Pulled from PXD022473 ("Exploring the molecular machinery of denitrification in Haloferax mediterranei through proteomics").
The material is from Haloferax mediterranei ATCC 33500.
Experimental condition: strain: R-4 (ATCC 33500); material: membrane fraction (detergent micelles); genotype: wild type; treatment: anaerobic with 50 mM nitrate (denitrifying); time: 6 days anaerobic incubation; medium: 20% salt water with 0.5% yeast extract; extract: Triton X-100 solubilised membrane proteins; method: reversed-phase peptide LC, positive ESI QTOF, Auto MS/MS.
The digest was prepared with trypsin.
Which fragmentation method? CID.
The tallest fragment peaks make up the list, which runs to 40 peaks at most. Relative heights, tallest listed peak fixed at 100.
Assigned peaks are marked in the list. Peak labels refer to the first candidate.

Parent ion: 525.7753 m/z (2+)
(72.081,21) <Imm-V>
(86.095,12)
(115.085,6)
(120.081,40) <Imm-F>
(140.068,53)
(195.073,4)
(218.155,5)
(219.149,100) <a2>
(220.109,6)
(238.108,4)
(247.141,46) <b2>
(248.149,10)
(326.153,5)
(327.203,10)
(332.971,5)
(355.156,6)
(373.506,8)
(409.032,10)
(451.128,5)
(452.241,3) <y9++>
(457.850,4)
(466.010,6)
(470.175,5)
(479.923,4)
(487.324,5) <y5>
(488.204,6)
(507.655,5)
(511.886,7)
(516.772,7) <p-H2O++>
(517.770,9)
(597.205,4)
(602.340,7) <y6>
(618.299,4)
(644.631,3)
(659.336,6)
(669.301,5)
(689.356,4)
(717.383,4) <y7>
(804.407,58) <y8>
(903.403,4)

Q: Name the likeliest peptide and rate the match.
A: FVSDDVAVAK
Reliability: 98%
Alternatives: none

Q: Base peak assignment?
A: The ion at m/z 219.149 is a2, corresponding to the first 2 residues (FV), charge 1+, minus CO.